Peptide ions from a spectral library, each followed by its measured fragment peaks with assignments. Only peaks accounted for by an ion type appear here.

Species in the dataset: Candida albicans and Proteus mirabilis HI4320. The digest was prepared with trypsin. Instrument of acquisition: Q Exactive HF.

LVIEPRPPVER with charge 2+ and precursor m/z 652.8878
• 129.112[0.046] (immonium R)
• 158.093[0.155] (y1-17)
• 175.119[1.000] (y1)
• 185.165[0.326] (a2)
• 213.160[0.332] (b2)
• 286.151[0.062] (y2-18)
• 326.245[0.075] (b3)
• 425.749[0.266] (y7(2+))
• 500.289[0.046] (y4)
• 597.337[0.224] (y5)
• 833.464[0.255] (y7-17)
• 962.504[0.077] (y8-17)
• 1102.663[0.065] (a10)
• 1130.653[0.082] (b10)
Reliability: near certain

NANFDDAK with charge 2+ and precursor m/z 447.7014
• 120.081[1.000] (immonium F)
• 129.102[0.719] (y1-18)
• 130.086[0.366] (y1-17)
• 147.113[0.627] (y1)
• 158.093[0.447] (a2)
• 169.061[0.094] (b2-17)
• 186.088[0.125] (b2)
• 200.141[0.062] (y2-18)
• 218.150[0.465] (y2)
• 333.178[0.171] (y3)
• 378.128[0.088] (int(FDD))
• 595.273[0.137] (y5)
Reliability: near certain

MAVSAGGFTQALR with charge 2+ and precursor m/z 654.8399
• 120.081[0.256] (immonium F)
• 131.082[0.055] (int(SA-28))
• 143.118[0.118] (int(AV-28))
• 157.133[0.102] (int(AL-28))
• 158.093[0.064] (y1-17)
• 159.077[0.040] (int(SA))
• 159.113[0.066] (int(VS-28))
• 169.098[0.092] (int(VS-18))
• 171.113[0.085] (int(AV))
• 175.090[0.745] (a2)
• 175.119[0.379] (y1)
• 185.128[0.059] (int(AL))
• 187.108[0.110] (int(VS))
• 203.085[1.000] (b2)
• 212.103[0.063] (int(TQ-18))
• 216.099[0.041] (int(SAG))
• 230.113[0.041] (int(TQ))
• 240.135[0.099] (int(AVS-18))
• 258.145[0.077] (int(AVS))
• 271.177[0.039] (y2-17)
• 288.203[0.057] (y2)
• 301.150[0.050] (int(TQA))
• 302.153[0.166] (b3)
• 359.241[0.077] (y3)
• 371.176[0.073] (b4-18)
• 487.297[0.079] (y4)
• 588.347[0.124] (y5)
• 735.411[0.073] (y6)
• 792.435[0.190] (y7)
• 832.434[0.036] (y8-17)
• 849.459[0.757] (y8)
• 920.495[0.368] (y9)
• 989.518[0.062] (y10-18)
• 1007.528[0.692] (y10)
• 1106.600[0.115] (y11)
• 1177.638[0.042] (y12)
Reliability: near certain